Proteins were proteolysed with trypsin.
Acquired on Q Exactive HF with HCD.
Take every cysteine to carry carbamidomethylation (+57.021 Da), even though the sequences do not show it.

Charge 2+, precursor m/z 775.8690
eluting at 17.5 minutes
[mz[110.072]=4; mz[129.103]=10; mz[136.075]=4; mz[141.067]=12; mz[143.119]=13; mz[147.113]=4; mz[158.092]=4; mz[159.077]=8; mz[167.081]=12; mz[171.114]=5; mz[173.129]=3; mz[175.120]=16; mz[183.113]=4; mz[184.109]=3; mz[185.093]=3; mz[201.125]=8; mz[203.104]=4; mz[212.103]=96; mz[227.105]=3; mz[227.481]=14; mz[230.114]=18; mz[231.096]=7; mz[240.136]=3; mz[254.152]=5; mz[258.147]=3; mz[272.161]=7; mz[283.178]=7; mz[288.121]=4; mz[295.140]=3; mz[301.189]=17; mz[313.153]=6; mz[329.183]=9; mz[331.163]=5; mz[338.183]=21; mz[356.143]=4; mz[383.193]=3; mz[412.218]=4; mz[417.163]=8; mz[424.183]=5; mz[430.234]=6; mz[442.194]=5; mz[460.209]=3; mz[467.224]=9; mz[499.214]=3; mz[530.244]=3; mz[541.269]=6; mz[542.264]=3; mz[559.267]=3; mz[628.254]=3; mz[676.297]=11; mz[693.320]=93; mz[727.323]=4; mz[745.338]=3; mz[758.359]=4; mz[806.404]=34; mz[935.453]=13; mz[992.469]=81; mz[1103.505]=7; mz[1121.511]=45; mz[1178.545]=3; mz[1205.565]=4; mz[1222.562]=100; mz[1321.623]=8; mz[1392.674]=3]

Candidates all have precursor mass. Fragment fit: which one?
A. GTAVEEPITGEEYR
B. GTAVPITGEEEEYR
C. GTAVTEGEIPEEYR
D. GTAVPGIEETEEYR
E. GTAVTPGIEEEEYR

C
Matching the b and y ions to the spectrum gives 9 for A, 9 for B, 17 for C, 9 for D and 11 for E.

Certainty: secure, 99%
Fragment annotation: 1222.562 y(10); 212.103 b(3)-H2O; 693.320 y(5); 992.469 y(8); 1121.511 y(9); 806.404 y(6); 338.183 y(2); 230.114 b(3); 301.189 a(4); 175.120 y(1); 143.119 int AV-CO; 935.453 y(7); 141.067 b(2)-H2O; 676.297 y(5)-NH3; 329.183 b(4); 467.224 y(3); 1321.623 y(11); 159.077 b(2); 201.125 int VT; 417.163 int TEGE; 1103.505 y(9)-H2O; 231.096 int TE; 272.161 int TAV; 430.234 b(5); 541.269 b(6)-H2O; 171.114 int AV; 254.152 int TAV-H2O; 288.121 int TEG; 727.323 b(8)-H2O; 158.092 y(1)-NH3; 203.104 int TE-CO; 412.218 b(5)-H2O; 136.075 immonium Y; 356.143 int PEE; 183.113 int VT-H2O; 745.338 b(8); 559.267 b(6); 227.105 int PE; 1392.674 y(12); 173.129 int VT-CO